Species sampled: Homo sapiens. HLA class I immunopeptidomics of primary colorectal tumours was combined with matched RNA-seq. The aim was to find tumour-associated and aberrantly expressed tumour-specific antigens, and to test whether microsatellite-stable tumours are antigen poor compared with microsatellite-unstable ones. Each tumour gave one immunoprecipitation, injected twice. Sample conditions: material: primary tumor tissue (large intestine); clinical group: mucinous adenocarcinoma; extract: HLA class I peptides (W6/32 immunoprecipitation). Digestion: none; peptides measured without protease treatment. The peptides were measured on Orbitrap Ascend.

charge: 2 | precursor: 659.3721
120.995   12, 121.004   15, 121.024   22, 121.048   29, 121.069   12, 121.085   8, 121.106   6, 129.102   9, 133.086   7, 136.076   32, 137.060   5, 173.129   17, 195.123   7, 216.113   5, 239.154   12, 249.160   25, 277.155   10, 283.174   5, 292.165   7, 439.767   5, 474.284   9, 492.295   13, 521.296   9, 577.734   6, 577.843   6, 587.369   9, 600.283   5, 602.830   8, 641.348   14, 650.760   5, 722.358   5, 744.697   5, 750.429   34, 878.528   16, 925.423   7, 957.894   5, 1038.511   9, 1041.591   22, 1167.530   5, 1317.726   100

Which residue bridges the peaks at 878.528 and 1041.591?
A gap of 163.063 fits tyrosine (Y), residue mass 163.063.

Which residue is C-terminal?
Leucine or isoleucine, L/I.

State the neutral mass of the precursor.
First m/z − 1.00728, then × 2: 1316.730 Da.

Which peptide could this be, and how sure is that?
YLYKYLWRL (prob. 99%)

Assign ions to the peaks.
y5	750.429
immonium Y	136.076
a2	249.160
y7	1041.591
y6	878.528
b2	277.155
y7(2+)	521.296
y4	587.369
y3	474.284
y8(2+)	577.843
y6(2+)	439.767

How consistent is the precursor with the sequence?
The theoretical value, m/z 659.3713, yields a relative error of +1.2 ppm.

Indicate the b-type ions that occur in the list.
b2.